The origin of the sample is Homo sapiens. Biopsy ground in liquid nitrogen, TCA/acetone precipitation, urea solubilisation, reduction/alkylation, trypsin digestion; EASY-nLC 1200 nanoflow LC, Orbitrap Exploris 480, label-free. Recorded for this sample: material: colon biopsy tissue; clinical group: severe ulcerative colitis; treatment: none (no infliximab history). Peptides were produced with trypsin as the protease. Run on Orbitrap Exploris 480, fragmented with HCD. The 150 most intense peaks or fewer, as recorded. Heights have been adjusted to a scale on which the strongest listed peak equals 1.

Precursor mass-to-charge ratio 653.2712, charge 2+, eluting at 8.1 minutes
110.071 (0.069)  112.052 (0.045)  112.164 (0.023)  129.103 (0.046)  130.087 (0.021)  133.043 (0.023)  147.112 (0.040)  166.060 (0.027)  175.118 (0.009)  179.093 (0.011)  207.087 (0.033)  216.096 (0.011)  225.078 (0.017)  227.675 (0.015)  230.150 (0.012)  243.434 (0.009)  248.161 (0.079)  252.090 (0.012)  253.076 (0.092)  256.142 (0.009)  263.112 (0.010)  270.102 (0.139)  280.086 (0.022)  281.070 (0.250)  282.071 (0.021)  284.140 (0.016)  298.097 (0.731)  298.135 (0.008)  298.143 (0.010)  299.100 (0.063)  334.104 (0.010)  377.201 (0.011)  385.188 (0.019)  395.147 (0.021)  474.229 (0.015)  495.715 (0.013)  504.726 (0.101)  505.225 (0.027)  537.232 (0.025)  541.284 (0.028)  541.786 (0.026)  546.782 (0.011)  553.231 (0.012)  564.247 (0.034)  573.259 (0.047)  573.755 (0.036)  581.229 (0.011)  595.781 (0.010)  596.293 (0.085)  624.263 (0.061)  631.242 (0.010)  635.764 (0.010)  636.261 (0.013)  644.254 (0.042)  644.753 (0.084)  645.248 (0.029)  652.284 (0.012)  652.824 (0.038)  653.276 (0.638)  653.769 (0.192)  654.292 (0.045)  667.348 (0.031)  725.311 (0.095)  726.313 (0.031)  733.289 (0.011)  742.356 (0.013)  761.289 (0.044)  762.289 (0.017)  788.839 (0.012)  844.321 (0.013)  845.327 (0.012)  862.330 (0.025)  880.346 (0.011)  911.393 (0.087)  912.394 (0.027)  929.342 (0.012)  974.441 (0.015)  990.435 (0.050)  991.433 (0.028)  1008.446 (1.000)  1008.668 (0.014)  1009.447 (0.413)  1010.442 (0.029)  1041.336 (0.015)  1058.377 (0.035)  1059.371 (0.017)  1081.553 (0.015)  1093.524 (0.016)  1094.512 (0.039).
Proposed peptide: C[Carbamidomethyl]HPWTSC[Carbamidomethyl]ETK
Estimated confidence: confident, 99%
Other contenders: nothing close
Modified residues: carbamidomethylation on C1 and carbamidomethylation on C7
Calculated monoisotopic mass: 1304.5278 Da
Precursor mass error: +0.0 ppm
Share of listed intensity explained: 64%
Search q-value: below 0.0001
Source protein: Tumor necrosis factor receptor superfamily member 5 (CD40, P25942)
Matched peaks:
imm H 110.071
y(1)-H2O+ 129.103
y(1)-NH3+ 130.087
a(1)+ 133.043
y(1)+ 147.112
y(2)-H2O+ 230.150
y(2)+ 248.161
PW-CO internal 256.142
a(2)+ 270.102
b(2)-H2O+ 280.086
PW internal 284.140
b(2)+ 298.097
b(2)+ 13C 299.100
y(3)+ 377.201
PWT internal 385.188
b(3)+ 395.147
y(8)-H2O++ 495.715
y(8)++ 504.726
y(8)++ 13C 505.225
y(4)+ 537.232
a(4)+ 553.231
y(9)-H2O++ 564.247
y(9)++ 573.259
b(4)+ 581.229
y(5)+ 624.263
p-H2O++ 644.254
p-NH3++ 644.753
y(6)+ 725.311
y(6)+ 13C 726.313
PWTSC[Carbamidomethyl]E internal 761.289
PWTSC[Carbamidomethyl]E internal 13C 762.289
y(7)+ 911.393
y(7)+ 13C 912.394
b(7)+ 929.342
y(8)-H2O+ 990.435
y(8)-H2O+ 13C 991.433
y(8)+ 1008.446
y(8)+ 13C 1009.447
y(8)+ 13C2 1010.442
b(8)+ 1058.377
b(8)+ 13C 1059.371